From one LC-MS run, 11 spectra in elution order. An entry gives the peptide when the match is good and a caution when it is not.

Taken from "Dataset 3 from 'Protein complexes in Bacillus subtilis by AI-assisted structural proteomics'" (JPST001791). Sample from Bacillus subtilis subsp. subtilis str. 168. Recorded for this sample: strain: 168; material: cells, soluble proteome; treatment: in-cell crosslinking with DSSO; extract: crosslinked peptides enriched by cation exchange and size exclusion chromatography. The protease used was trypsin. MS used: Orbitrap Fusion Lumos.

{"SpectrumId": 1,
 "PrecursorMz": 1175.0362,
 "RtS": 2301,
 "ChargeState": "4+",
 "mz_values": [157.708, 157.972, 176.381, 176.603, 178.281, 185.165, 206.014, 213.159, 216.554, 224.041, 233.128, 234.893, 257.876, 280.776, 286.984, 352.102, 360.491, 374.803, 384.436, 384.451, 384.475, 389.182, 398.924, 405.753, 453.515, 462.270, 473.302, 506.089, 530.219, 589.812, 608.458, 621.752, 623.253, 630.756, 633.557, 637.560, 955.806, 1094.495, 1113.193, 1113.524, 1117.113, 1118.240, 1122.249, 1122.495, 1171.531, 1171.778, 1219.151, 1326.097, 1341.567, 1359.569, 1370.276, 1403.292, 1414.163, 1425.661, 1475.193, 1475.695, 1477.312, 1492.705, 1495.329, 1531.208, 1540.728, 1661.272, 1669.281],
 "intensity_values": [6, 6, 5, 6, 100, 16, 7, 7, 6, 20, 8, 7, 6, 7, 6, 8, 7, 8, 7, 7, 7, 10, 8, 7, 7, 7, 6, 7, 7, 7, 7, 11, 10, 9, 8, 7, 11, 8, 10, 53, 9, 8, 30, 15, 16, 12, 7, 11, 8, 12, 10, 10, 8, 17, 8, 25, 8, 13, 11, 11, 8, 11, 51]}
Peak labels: no ion series assigned
First choice: unknown

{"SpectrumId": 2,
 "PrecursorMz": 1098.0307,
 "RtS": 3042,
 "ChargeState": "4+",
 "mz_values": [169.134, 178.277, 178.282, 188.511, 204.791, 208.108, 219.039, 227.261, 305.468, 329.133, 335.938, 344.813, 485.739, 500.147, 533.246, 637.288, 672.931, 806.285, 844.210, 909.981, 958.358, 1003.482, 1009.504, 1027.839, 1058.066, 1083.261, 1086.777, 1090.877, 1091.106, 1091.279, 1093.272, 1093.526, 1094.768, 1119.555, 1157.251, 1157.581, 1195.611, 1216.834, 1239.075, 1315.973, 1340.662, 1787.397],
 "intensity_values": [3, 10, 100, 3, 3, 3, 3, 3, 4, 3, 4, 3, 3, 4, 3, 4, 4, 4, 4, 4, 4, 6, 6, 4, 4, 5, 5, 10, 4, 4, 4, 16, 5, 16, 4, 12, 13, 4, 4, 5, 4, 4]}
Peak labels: no ion series assigned
First choice: unknown

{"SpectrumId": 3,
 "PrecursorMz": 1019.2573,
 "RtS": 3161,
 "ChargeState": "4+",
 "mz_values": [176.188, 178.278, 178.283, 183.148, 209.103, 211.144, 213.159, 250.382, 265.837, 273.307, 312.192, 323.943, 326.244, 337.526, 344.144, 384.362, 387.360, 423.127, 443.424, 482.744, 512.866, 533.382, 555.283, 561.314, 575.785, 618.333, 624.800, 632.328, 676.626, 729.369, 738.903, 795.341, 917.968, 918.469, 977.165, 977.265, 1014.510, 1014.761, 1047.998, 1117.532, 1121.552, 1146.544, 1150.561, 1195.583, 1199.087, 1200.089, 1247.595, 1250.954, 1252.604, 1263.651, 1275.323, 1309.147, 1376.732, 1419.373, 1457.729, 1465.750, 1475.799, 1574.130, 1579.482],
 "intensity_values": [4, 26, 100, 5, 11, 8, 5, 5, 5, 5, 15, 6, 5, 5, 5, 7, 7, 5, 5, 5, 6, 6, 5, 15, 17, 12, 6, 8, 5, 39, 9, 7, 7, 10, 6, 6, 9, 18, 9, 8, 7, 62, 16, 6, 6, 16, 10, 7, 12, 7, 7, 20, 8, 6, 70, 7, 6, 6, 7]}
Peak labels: y11 = 1146.544, y12 = 1247.595, y14 = 1457.729, y14^2 = 729.369, b2 = 209.103, b6 = 561.314, b7 = 618.333, b12 = 1150.561, b12^2 = 575.785, b13 = 1263.651, b13^2 = 632.328, b14 = 1376.732, b15 = 1475.799, b18^2 = 917.968, b24^2 = 1252.604, b25^2 = 1309.147, precursor-18^4 = 1014.761, IP-28 internal = 183.148, IP internal = 211.144, IV internal = 213.159, PLT internal = 312.192, IIV internal = 326.244, b18^2 isotope = 918.469
First choice: HAPAAIGPYSQGIIVNNMFYSSGQIPLTPSGEMVNGDIK
Assignment confidence: 90%
Theoretical neutral mass: 4073.0027 Da
Precursor mass error: -0.6 ppm
Matched intensity: 53%
Source protein: 2-iminobutanoate/2-iminopropanoate deaminase (ridA, P37552)

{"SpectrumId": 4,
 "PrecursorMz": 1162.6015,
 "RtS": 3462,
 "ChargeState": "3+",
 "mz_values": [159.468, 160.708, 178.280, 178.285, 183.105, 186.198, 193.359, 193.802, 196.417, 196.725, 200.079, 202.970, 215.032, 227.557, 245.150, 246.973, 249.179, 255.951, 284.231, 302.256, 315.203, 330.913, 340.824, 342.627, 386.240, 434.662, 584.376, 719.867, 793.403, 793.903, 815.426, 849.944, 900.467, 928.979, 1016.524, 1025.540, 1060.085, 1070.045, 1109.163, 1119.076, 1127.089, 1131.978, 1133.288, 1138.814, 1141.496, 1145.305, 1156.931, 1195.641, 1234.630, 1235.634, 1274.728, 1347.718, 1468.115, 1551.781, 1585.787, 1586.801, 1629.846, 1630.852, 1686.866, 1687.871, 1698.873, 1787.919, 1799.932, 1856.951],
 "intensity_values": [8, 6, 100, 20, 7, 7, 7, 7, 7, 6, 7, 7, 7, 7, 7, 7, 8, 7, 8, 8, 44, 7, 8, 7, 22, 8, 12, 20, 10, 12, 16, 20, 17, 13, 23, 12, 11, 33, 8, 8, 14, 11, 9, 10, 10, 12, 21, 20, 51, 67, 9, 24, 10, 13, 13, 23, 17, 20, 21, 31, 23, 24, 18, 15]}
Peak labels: no ion series assigned
First choice: no peptide assigned

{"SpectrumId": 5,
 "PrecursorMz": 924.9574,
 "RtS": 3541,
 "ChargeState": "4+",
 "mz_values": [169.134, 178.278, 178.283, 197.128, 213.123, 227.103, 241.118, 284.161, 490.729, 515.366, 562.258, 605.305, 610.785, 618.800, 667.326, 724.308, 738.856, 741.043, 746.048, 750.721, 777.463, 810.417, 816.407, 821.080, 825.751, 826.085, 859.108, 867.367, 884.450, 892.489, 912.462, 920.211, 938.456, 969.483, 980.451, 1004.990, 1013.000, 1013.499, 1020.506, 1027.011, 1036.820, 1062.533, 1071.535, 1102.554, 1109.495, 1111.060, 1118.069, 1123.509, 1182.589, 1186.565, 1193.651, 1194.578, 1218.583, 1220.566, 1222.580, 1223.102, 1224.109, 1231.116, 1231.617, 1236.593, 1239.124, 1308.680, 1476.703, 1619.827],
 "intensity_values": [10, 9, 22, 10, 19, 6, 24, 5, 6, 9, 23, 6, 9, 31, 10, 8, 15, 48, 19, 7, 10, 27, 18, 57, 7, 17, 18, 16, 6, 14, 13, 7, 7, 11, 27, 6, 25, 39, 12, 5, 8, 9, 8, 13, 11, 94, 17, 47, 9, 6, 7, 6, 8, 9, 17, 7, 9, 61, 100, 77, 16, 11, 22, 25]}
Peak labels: no ion series assigned
First choice: no reliable match

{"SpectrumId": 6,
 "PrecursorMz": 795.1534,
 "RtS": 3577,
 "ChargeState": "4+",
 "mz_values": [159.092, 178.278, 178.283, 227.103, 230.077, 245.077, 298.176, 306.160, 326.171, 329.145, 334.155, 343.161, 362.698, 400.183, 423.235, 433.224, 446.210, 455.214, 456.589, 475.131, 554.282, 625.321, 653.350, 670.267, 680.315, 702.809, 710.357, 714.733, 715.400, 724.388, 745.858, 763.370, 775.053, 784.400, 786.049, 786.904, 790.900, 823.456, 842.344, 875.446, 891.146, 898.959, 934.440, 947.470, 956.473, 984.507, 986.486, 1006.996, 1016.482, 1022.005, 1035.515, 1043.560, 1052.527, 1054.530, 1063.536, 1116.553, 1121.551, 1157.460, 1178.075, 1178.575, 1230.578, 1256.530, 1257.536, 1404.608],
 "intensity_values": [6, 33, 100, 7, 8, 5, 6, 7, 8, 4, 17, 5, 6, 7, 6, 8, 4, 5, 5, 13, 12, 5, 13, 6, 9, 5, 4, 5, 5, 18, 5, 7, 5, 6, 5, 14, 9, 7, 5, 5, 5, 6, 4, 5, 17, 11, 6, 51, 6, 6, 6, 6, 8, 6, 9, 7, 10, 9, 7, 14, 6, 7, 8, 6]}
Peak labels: no ion series assigned
First choice: no peptide assigned

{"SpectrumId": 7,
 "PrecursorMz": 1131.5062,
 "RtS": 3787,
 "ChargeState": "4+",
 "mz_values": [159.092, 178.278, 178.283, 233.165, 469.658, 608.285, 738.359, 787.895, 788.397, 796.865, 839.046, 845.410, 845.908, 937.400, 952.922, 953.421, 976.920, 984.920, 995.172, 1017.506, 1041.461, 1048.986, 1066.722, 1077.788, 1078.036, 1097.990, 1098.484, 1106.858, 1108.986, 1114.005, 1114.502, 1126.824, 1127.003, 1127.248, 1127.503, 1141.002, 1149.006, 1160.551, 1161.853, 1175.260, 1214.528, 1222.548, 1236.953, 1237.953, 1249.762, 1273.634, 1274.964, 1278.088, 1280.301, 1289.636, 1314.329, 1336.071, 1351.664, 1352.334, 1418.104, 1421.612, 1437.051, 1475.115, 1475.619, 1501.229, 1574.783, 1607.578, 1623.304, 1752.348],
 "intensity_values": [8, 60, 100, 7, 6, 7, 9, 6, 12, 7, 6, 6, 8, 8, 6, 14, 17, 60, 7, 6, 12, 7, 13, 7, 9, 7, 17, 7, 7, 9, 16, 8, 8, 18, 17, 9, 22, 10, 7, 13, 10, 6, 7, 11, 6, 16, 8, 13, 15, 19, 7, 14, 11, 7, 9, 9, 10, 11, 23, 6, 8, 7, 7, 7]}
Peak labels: y8 = 937.400, y18^2 = 984.920, y19^2 = 1041.461, y20^2 = 1098.484, y21^2 = 1149.006, y22^2 = 1214.528, y24^2 = 1336.071, y26^2 = 1475.115, y38^3 = 1421.612, b12 = 1289.636, b13^2 = 738.359, b14 = 1574.783, b14^2 = 787.895, b15^2 = 845.410, b19^2 = 1114.005, b22^2 = 1278.088, y18-64^2 = 952.922, a2 = 233.165, precursor-18^4 = 1127.003, precursor-17^4 = 1127.248, imm W = 159.092, b15^2 isotope = 845.908, y18-64^2 isotope = 953.421, b19^2 isotope = 1114.502, precursor-17^4 isotope = 1127.503, y26^2 isotope = 1475.619
First choice: IFPAVHYSM[+15.9949]GGLWVDYDQMTNIPGLFAAGEC[+71.0371]DYSM[+15.9949]HGGNR
Assignment confidence: 85%
Source protein: Succinate dehydrogenase flavoprotein subunit (sdhA, P08065)

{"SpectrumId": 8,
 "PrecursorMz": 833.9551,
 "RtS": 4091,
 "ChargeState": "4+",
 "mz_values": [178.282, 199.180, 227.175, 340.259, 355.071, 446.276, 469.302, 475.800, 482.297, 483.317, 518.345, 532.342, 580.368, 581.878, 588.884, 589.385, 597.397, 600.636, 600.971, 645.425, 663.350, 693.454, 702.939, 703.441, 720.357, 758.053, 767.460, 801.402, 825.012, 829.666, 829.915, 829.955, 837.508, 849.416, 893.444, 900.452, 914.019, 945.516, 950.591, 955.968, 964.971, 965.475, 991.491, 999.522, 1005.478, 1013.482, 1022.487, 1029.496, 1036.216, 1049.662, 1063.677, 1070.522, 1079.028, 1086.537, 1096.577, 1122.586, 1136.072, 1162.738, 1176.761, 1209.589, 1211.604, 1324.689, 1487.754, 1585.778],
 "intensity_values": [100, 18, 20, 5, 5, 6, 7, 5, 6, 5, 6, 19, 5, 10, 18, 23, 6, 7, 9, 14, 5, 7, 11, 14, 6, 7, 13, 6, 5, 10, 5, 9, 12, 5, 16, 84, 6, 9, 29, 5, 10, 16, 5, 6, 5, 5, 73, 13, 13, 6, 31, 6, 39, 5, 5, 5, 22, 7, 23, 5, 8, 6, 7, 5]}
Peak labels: no ion series assigned
First choice: no confident match

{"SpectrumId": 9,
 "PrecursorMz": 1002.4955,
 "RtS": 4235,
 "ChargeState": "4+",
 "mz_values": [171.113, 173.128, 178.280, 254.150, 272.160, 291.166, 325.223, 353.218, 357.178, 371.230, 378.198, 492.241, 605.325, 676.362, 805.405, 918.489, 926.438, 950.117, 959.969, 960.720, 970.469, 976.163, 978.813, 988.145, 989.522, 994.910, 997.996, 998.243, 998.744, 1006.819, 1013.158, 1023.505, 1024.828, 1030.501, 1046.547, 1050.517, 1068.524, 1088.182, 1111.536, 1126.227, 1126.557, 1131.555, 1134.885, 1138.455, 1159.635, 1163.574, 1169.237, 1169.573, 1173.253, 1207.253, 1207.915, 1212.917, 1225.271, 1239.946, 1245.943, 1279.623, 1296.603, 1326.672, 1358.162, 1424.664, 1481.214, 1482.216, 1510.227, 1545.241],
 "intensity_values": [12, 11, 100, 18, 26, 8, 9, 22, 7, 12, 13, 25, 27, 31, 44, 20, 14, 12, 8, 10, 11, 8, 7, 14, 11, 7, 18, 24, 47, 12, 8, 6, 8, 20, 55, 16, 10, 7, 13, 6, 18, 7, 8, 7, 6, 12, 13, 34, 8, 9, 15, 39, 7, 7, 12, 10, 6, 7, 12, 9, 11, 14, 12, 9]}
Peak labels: y3 = 291.166, y4 = 378.198, y5 = 492.241, y6 = 605.325, y7 = 676.362, y8 = 805.405, y9 = 918.489, y10 = 989.522, y11 = 1046.547, y12 = 1159.635, y30^3 = 1050.517, y32^3 = 1126.227, y33^3 = 1169.237, y34^3 = 1212.917, y35^3 = 1245.943, y36^3 = 1279.623, y36^4 = 959.969, b2 = 171.113, b3 = 272.160, b4 = 371.230, b25^3 = 926.438, b26^2 = 1424.664, b26^3 = 950.117, b27^2 = 1481.214, b28^3 = 1006.819, b29^2 = 1545.241, b29^3 = 1030.501, b32^3 = 1134.885, y29-17^2 = 1510.227, b3-18 = 254.150, b4-18 = 353.218, precursor-18^4 = 997.996, precursor-17^4 = 998.243, ENL internal = 357.178, y32^3 isotope = 1126.557, y33^3 isotope = 1169.573
First choice: GLTVMENLLQGHPDIQAVFAHNDEM[Oxidation]ALGALEAINSSGK
Assignment confidence: 55%
Other contenders: GLTVM[Oxidation]ENLLQGHPDIQAVFAHNDEMALGALEAINSSGK - 35%
Too few site-determining ions to place the modification firmly.
Source protein: Ribose import binding protein RbsB (rbsB, P36949)

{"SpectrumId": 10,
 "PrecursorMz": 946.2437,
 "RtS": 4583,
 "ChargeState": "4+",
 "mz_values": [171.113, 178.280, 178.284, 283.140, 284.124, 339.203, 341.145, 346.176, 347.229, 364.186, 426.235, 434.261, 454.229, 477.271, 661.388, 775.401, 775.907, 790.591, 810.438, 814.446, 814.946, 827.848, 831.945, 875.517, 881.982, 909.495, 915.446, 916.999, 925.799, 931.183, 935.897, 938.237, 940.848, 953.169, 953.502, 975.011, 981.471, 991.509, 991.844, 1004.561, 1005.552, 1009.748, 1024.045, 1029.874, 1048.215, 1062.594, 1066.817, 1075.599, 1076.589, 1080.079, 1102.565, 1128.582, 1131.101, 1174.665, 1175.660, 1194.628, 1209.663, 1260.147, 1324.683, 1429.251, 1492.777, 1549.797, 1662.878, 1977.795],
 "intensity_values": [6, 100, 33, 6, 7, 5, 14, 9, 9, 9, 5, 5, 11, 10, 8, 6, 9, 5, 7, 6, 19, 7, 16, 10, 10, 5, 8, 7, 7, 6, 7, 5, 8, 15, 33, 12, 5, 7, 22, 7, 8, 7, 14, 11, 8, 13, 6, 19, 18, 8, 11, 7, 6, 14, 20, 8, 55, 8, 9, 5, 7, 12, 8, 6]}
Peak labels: y18^2 = 1024.045, y21^2 = 1194.628, y22^2 = 1260.147, y25^2 = 1429.251, y25^3 = 953.169, y26^3 = 991.509, y28^3 = 1048.215, y29^3 = 1102.565, b3 = 364.186, b4 = 477.271, b7 = 810.438, b3-18 = 346.176, y25^3 isotope = 953.502, y26^3 isotope = 991.844
First choice: LSYLYGIDPLQMQNVVMSAIDERDVITTEALRK
Assignment confidence: 90%
Theoretical neutral mass: 3780.9430 Da
Precursor mass error: +0.7 ppm
Matched intensity: 22%
Source protein: Replicative helicase loading/DNA remodeling protein DnaB (dnaB, P07908)

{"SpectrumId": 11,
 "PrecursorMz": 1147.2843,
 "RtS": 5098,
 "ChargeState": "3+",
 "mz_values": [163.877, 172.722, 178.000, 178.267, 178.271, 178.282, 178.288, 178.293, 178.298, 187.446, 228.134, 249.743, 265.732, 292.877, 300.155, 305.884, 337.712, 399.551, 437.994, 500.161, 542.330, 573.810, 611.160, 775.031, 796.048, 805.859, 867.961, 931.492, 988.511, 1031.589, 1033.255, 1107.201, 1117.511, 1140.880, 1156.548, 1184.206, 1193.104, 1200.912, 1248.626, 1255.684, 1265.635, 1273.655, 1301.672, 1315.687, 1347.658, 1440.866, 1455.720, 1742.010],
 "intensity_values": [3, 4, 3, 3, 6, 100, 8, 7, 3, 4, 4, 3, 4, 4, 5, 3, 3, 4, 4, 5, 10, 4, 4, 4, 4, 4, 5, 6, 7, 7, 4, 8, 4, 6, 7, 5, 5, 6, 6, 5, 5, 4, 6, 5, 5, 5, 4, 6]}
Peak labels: no ion series assigned
First choice: not identified